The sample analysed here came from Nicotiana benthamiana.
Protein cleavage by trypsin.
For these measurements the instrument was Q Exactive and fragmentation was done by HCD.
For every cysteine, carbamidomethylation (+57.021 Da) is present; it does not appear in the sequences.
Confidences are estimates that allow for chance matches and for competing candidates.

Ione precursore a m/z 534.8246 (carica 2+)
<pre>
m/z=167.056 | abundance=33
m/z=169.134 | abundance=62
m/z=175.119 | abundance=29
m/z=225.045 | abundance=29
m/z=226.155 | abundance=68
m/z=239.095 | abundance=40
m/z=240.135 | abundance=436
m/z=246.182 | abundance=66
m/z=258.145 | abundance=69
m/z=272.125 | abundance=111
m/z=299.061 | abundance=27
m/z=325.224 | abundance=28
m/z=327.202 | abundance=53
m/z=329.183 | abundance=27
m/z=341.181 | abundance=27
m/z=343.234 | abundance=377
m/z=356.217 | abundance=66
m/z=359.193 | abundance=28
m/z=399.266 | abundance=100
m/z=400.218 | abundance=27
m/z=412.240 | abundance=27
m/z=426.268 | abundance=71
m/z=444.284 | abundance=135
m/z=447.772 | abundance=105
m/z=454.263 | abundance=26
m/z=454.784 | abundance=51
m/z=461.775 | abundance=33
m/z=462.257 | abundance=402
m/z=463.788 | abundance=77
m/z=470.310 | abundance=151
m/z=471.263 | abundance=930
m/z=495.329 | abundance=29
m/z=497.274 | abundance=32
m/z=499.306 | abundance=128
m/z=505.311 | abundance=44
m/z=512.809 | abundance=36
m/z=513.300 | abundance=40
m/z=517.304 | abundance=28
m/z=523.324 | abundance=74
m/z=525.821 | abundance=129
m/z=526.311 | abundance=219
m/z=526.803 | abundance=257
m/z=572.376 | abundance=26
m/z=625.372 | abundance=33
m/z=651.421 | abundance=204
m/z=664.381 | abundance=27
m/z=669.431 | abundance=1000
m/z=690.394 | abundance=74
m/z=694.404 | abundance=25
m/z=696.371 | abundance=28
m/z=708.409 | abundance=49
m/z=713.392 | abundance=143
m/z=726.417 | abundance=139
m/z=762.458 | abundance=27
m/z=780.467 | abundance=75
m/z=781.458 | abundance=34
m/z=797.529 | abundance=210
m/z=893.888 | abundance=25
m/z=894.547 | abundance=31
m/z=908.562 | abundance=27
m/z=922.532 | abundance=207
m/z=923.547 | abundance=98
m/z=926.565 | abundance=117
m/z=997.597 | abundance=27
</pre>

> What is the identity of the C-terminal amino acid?
Lysine (K).

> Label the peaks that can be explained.
y_2 +VK 246.182 | y_3 +P 343.234 | y_4 +T 444.284 | y_5 +K 572.376 | y_6 +P 669.431 | y_7 +K 797.529 | y_7++ 399.266 | y_8 +E 926.565 | y_8++ 463.788 | y_9 +A 997.597 | y_9++ 499.306 | b_3 +AAE 272.125 | b_4 +K 400.218 | b_5 +P 497.274 | b_6 +K 625.372 | b_7 +T 726.417 | b_8++ +P 412.240 | b_9 +V 922.532 | b_9++ 461.775 | y_3-H2O 325.224 | y_4-H2O 426.268 | y_6-H2O 651.421 | y_8-H2O 908.562 | y_8-H2O++ 454.784 | b_5-H2O++ 240.135 | b_7-H2O 708.409 | a_9 894.547 | precursor-H2O++ 525.821 | precursor-NH3++ 526.311 | internal KP 226.155 | internal EK 258.145 | internal PKT 327.202 | internal AEK 329.183 | internal PKTPV 523.324

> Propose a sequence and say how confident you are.
AAEKPKTPVK
Posterior probability: 0.99